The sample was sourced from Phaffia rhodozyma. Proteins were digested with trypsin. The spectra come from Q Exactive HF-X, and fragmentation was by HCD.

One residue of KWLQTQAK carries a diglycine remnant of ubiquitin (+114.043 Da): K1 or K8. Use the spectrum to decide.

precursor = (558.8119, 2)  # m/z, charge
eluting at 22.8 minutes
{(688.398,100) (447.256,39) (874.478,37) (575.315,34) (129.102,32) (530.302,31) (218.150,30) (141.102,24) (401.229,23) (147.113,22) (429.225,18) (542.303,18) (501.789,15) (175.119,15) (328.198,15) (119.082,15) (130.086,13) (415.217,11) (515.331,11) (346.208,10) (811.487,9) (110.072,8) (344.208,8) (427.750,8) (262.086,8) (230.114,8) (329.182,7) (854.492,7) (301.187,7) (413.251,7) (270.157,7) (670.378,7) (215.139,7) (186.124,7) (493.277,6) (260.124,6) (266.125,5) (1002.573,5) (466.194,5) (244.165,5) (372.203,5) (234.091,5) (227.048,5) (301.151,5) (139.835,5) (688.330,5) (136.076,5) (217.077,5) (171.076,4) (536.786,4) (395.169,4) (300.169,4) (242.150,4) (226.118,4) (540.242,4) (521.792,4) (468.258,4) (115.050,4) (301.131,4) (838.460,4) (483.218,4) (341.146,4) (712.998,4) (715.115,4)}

The ion evidence from y(4) at 447.256, y(6) at 688.398 and y(7) at 874.478 matches a modified K1 and not a modification on K8. Result: site K1, K(+114.04)WLQTQAK.

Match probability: 99%
Annotated peaks:
ion	m/z
y(1)	147.113
y(2)	218.150
y(3)	346.208
y(4)	447.256
y(5)	575.315
y(6)	688.398
y(7)	874.478
b(2)	429.225
b(3)	542.303
y(1)-H2O	129.102
y(1)-NH3	130.086
y(3)-H2O	328.198
y(3)-NH3	329.182
a(2)	401.229
internal-QT	230.114
internal-LQ	242.150
internal-WL	300.169
internal-TQA	301.151